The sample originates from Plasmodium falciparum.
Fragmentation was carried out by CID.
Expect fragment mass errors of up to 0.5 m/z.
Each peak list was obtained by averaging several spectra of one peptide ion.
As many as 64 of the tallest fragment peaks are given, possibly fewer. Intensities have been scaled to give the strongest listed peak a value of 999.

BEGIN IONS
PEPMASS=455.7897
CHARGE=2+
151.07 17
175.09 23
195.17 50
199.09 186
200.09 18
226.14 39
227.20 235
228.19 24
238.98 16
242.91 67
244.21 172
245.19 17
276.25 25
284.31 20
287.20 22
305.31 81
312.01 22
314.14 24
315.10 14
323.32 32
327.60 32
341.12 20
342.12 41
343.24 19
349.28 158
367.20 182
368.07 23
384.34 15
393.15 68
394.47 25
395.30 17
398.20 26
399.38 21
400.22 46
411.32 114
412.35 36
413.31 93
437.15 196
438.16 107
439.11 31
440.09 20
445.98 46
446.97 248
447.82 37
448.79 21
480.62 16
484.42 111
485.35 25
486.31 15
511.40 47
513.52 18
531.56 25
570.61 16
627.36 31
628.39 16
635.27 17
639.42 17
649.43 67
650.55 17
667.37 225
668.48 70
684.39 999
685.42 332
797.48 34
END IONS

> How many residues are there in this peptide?
10 residues long.

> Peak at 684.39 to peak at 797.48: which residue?
Spacing 113.09 -> leucine or isoleucine (L/I), residue mass 113.08.

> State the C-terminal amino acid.
That is lysine (K).

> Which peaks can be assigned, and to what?
y_2 244.21, y_4 400.22, y_7 627.36, y_8 684.39, y_9 797.48, b_2 227.20, b_5 398.20, b_6 511.40, b_8 667.37, y_2-H2O 226.14, b_4-H2O 323.32, b_8-H2O 649.43, a_2 199.09, precursor-H2O++ 446.97, y_7 isotope 628.39, b_8-H2O isotope 650.55, b_8 isotope 668.48, y_8 isotope 685.42

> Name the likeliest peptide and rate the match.
ILGGGIGVPK (confident, 99%)

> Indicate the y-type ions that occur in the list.
y2, y4, y7, y8 and y9.

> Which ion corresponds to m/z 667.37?
That peak, m/z 667.37, is b_8: the first 8 residues (ILGGGIGV), charge 1+.

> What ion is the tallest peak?
mz=684.39; ion=y_8; description=the last 8 residues (GGGIGVPK), charge 1+

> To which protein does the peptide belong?
Casein kinase I (CK1, Q8IHZ9), residues 58 to 67.